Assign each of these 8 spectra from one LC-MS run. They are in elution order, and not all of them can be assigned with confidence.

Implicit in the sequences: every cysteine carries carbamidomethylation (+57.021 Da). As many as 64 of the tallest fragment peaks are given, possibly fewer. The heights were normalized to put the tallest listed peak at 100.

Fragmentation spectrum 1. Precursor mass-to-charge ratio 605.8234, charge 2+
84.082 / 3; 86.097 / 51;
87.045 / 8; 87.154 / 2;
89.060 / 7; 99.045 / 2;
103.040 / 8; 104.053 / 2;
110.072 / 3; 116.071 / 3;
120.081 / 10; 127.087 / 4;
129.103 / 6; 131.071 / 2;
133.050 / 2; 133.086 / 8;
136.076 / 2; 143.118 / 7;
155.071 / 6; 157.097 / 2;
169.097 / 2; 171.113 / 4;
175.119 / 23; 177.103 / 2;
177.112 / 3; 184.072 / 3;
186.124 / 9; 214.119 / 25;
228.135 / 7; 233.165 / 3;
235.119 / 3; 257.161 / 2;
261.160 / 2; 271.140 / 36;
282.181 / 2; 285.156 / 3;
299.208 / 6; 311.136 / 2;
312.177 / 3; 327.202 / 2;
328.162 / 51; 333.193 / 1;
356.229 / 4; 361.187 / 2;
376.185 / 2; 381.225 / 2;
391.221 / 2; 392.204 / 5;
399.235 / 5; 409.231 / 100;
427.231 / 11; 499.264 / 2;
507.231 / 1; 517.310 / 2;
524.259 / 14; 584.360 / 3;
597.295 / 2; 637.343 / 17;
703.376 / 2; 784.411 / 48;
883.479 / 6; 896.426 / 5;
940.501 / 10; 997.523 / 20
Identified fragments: 175.119 y1; 312.177 y2; 409.231 y3; 524.259 y4; 637.343 y5; 784.411 y6; 883.479 y7; 940.501 y8; 997.523 y9; 499.264 y9^2; 214.119 b2; 271.140 b3; 328.162 b4; 427.231 b5; 391.221 y3-H2O; 392.204 y3-NH3; 507.231 y4-NH3; 186.124 a2; 399.235 a5; 129.103 internal-GV-CO; 143.118 internal-LG-CO; 157.097 internal-GV; 171.113 internal-LG; 228.135 internal-LGG; 233.165 internal-FL-CO; 235.119 internal-PH; 261.160 internal-FL; 327.202 internal-LGGV; 361.187 internal-GGVF; 376.185 internal-FLD; 86.097 immonium L/I; 110.072 immonium H; 120.081 immonium F
Putative peptide: (+43.01)-GLGGVFLDPHR
Reliability: fairly high
Monoisotopic mass: 1209.6255 Da | Precursor mass error: +5.6 ppm | Backbone bonds with an ion: 9 of 10 | Protein: Putative Blue copper protein (NITINOP_0542, A0A0S4KQS4) | Taxon: Candidatus Nitrospira

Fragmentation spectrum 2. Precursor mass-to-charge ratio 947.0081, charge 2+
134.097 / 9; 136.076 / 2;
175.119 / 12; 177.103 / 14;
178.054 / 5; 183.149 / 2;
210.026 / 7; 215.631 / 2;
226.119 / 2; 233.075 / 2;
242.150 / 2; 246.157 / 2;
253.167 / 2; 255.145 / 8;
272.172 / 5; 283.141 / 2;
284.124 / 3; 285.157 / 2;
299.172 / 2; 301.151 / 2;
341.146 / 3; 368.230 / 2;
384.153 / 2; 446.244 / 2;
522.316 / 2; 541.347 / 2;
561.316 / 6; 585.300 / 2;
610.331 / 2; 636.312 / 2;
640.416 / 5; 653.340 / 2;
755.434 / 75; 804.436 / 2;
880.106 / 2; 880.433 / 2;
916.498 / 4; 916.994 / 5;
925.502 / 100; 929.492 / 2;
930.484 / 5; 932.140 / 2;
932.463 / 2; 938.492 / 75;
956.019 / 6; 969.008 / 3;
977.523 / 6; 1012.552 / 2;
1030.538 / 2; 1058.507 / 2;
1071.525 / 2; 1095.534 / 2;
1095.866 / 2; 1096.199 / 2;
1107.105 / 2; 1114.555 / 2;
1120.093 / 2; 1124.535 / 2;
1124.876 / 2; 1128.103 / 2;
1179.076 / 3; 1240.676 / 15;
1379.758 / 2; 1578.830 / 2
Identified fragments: 175.119 y1; 272.172 y2; 541.347 y5; 640.416 y6; 929.492 y8; 1030.538 y9; 1240.676 y11; 755.434 y13^2; 384.153 b4; 653.340 b6; 255.145 y2-NH3; 368.230 y3-NH3; 1379.758 y12-NH3; 804.436 y14-NH3^2; 636.312 b6-NH3; 938.492 precursor-NH3^2; 284.124 internal-PAD
Putative peptide: (+43.01)-GPADIRPITCEVGVLPR
Reliability: medium

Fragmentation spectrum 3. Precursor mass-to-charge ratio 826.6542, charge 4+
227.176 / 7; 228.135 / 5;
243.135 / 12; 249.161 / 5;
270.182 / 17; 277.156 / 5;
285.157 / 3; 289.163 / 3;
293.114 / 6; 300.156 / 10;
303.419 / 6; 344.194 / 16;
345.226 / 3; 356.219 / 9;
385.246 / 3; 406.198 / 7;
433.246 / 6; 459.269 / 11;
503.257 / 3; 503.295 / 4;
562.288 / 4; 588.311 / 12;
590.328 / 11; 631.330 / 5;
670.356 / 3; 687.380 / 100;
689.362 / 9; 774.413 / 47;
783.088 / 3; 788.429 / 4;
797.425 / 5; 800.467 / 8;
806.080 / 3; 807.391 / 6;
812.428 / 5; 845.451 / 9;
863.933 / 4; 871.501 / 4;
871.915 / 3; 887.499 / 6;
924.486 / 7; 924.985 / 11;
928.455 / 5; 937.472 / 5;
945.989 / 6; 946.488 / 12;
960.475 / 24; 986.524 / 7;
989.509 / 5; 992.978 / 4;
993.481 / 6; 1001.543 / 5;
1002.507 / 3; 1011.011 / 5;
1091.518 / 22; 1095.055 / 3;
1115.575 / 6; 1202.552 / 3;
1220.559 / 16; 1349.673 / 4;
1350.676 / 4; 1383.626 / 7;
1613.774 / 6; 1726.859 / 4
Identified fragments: 503.295 y4; 590.328 y5; 687.380 y6; 344.194 y6^2; 774.413 y7; 887.499 y8; 1001.543 y9; 243.135 b2; 300.156 b3; 812.428 b7; 1613.774 b13; 807.391 b13^2; 1726.859 b14; 863.933 b14^2; 928.455 b15^2; 992.978 b16^2; 670.356 y6-NH3; 228.135 internal-LN; 285.157 internal-GLN; 993.481 b16^2 13C
Putative peptide: IEGLNWVLDRCQELEEMDANLSPSSLQR with an M+1 precursor
Reliability: fairly high
Monoisotopic mass: 3301.5707 Da | Backbone bonds with an ion: 13 of 27 | Protein: Uncharacterized protein (NITINOP_0868, A0A0S4KN20) | Taxon: Candidatus Nitrospira

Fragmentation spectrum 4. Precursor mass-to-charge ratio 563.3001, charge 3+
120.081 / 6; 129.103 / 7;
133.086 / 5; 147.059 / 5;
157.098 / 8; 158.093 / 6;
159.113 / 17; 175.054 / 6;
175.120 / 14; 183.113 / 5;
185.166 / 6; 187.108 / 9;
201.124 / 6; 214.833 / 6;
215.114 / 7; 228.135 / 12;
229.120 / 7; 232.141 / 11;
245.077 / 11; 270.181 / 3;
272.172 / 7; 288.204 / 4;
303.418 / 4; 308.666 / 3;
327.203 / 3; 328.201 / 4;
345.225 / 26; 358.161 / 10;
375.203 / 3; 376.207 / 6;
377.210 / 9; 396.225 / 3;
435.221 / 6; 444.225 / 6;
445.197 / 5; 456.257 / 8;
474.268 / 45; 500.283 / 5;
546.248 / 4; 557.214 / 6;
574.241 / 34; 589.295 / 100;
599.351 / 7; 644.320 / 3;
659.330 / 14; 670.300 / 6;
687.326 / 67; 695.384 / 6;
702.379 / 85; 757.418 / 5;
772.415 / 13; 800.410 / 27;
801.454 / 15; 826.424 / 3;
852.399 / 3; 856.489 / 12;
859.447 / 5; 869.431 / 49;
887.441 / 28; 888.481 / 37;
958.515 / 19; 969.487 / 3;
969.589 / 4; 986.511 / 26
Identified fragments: 175.120 y1; 232.141 y2; 345.225 y3; 474.268 y4; 589.295 y5; 702.379 y6; 801.454 y7; 888.481 y8; 757.418 y13^2; 175.054 b1; 445.197 b3; 574.241 b4; 687.326 b5; 800.410 b6; 887.441 b7; 444.225 b7^2; 986.511 b8; 158.093 y1-NH3; 215.114 y2-NH3; 328.201 y3-NH3; 456.257 y4-H2O; 557.214 b4-NH3; 670.300 b5-NH3; 869.431 b7-H2O; 435.221 b7-H2O^2; 969.487 b8-NH3; 147.059 a1; 546.248 a4; 659.330 a5; 772.415 a6; 859.447 a7; 958.515 a8; 159.113 internal-SV-CO; 183.113 internal-IS-H2O; 187.108 internal-SV; 201.124 internal-IS; 229.120 internal-ID; 245.077 internal-DE; 358.161 internal-IDE
Putative peptide: (+43.01)-MNRELISVIDEIGR
Reliability: fairly high
Monoisotopic mass: 1686.8723 Da | Precursor mass error: +3.6 ppm | Backbone bonds with an ion: 12 of 13 | Protein: Transcription termination/antitermination protein NusA (nusA, A0A0S4KVX4) | Taxon: Candidatus Nitrospira

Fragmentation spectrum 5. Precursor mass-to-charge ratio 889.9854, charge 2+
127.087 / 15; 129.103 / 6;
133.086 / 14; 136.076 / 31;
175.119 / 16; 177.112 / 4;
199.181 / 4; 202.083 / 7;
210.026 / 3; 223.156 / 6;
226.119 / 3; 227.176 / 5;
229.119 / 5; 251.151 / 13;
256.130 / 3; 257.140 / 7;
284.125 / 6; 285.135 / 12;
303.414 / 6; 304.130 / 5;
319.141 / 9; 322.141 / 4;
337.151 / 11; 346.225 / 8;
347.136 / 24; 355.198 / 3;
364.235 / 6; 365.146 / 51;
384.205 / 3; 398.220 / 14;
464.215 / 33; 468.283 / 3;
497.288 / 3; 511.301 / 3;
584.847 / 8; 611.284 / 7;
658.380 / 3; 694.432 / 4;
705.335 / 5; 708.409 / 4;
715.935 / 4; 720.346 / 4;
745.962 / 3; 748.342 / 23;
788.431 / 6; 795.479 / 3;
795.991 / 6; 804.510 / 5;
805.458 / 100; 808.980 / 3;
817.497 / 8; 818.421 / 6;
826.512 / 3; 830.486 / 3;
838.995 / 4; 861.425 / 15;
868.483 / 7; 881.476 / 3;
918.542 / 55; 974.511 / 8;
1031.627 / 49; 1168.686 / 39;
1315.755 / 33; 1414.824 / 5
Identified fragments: 175.119 y1; 708.409 y6; 805.458 y7; 918.542 y8; 1031.627 y9; 1168.686 y10; 584.847 y10^2; 1315.755 y11; 658.380 y11^2; 1414.824 y12; 202.083 b2; 365.146 b3; 464.215 b4; 611.284 b5; 748.342 b6; 861.425 b7; 974.511 b8; 788.431 y7-NH3; 347.136 b3-H2O; 337.151 a3; 720.346 a6; 881.476 precursor-NH3^2; 199.181 internal-LI-CO; 223.156 internal-HL-CO; 227.176 internal-LI; 251.151 internal-HL; 257.140 internal-FH-CO; 285.135 internal-FH; 355.198 internal-IPSG; 364.235 internal-HLI; 384.205 internal-VFH; 398.220 internal-FHL; 468.283 internal-PSGIL; 497.288 internal-VFHL; 511.301 internal-FHLI; 136.076 immonium Y
Putative peptide: (+43.01)-GTYVFHLIPSGILYR
Reliability: fairly high
Monoisotopic mass: 1777.9515 Da | Precursor mass error: +2.6 ppm | Backbone bonds with an ion: 9 of 14 | Protein: Adenylosuccinate synthetase (purA, A0A0S4KRV6) | Taxon: Candidatus Nitrospira

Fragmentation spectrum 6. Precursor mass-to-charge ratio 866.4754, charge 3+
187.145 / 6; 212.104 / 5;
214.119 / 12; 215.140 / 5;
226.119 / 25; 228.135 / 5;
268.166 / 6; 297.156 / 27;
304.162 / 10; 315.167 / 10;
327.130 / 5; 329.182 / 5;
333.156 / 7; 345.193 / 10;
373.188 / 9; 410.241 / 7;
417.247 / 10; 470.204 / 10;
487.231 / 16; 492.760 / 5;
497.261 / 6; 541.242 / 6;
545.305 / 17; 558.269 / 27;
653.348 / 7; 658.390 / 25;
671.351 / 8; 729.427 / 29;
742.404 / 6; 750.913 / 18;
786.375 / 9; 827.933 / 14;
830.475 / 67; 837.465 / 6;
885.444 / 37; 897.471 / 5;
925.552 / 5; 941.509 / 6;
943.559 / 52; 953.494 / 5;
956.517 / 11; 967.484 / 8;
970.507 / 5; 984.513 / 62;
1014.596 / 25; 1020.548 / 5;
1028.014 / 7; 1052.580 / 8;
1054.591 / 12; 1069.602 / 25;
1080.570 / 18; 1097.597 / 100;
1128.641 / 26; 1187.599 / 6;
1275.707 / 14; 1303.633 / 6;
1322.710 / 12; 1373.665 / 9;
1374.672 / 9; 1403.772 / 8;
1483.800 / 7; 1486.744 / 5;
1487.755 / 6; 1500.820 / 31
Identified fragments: 304.162 y2; 417.247 y3; 545.305 y4; 658.390 y5; 729.427 y6; 830.475 y7; 943.559 y8; 1014.596 y9; 1128.641 y10; 1275.707 y11; 1403.772 y13; 1500.820 y14; 750.913 y14^2; 786.375 b7; 885.444 b8; 984.513 b9; 492.760 b9^2; 1097.597 b10; 1322.710 b13; 827.933 b16^2; 925.552 y8-H2O; 1483.800 y14-NH3; 742.404 y14-NH3^2; 967.484 b9-NH3; 1080.570 b10-NH3; 653.348 b13-NH3^2; 329.182 a3; 956.517 a9; 1069.602 a10; 187.145 internal-LT-CO; 215.140 internal-LT; 226.119 internal-PGA; 268.166 internal-LPG; 333.156 internal-AFN; 373.188 internal-PGAF; 487.231 internal-PGAFN; 558.269 internal-PGAFNA
Putative peptide: (+43.01)-EAIDRGTVVLPGAFNALTALQIER
Reliability: medium

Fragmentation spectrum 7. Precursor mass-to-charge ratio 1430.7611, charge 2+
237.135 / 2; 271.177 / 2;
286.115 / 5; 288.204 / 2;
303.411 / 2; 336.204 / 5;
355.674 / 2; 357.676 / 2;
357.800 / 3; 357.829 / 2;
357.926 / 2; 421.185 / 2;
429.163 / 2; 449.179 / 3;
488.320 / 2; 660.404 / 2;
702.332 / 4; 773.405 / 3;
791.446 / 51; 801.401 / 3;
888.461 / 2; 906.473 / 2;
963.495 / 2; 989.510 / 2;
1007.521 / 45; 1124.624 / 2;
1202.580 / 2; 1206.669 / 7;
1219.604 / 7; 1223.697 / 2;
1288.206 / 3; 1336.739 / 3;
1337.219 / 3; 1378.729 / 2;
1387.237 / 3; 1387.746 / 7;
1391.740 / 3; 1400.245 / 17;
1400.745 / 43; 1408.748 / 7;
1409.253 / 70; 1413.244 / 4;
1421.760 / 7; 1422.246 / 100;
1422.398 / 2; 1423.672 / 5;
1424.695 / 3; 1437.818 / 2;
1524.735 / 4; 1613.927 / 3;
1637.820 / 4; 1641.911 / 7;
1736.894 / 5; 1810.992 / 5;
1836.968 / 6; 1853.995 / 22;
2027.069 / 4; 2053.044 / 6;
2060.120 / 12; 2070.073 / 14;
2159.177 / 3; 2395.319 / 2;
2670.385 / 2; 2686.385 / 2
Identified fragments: 288.204 y2; 488.320 y4; 660.404 y6; 791.446 y7; 906.473 y8; 1007.521 y9; 1219.604 y11; 1524.735 y14; 1637.820 y15; 1736.894 y16; 2060.120 y19; 2159.177 y20; 1206.669 y22^2; 1288.206 y23^2; 286.115 b2; 449.179 b3; 702.332 b5; 801.401 b6; 1124.624 b9; 1223.697 b10; 1437.818 b12; 1641.911 b14; 1853.995 b16; 2070.073 b18; 2686.385 b24; 271.177 y2-NH3; 888.461 y8-H2O; 989.510 y9-H2O; 1202.580 y11-NH3; 2395.319 y22-NH3; 1836.968 b16-NH3; 2053.044 b18-NH3; 421.185 a3; 773.405 a6; 1613.927 a14; 1421.760 precursor-H2O^2; 1422.246 precursor-NH3^2; 429.163 internal-PDTD
Putative peptide: (+43.01)-QNYPRVPLIVLTGFPDTDMATSLLR
Reliability: medium

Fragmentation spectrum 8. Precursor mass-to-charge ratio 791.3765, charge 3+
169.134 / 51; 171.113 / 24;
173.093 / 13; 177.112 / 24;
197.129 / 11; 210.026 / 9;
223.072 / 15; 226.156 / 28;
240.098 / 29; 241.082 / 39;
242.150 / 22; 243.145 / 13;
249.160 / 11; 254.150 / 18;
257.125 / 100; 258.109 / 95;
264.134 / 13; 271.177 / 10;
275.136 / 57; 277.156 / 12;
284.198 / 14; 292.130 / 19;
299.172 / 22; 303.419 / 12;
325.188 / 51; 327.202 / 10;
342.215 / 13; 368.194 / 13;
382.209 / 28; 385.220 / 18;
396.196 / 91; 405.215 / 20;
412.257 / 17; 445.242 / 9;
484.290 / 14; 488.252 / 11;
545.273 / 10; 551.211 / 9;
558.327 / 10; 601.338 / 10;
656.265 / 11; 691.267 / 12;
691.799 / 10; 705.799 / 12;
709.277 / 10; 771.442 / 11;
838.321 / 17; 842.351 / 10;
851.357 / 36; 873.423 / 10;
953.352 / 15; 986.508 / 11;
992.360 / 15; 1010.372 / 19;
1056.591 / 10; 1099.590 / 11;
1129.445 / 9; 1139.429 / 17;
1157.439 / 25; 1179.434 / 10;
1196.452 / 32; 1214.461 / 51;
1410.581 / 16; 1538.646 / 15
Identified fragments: 275.136 y2; 445.242 y4; 558.327 y5; 551.211 b5; 709.277 b7; 838.321 b8; 953.352 b9; 1010.372 b10; 1157.439 b11; 1214.461 b12; 1410.581 b14; 1538.646 b15; 257.125 y2-H2O; 258.109 y2-NH3; 691.267 b7-H2O; 992.360 b10-H2O; 1139.429 b11-H2O; 1196.452 b12-H2O; 1129.445 a11; 254.150 internal-GPV; 284.198 internal-LLG; 299.172 internal-GIQ; 325.188 internal-PVQ; 382.209 internal-GPVQ; 405.215 internal-QYL; 412.257 internal-LGIQ; 488.252 internal-PVQY; 601.338 internal-PVQYL
Putative peptide: TN(+0.98)GYNSAEDGFGPVQYLLGIQQ
Reliability: medium
Runners-up: TNGYN(+0.98)SAEDGFGPVQYLLGIQQ - very low
Protein: Uncharacterized protein (NITINOP_1582, A0A0S4KTC6) | Taxon: Candidatus Nitrospira

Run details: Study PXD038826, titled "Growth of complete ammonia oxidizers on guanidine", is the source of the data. The origin of the sample is Candidatus Nitrospira inopinata. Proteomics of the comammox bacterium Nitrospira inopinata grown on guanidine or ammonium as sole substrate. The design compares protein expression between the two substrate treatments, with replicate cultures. The peptides result from digestion with trypsin. Run on Q Exactive HF, fragmented with HCD.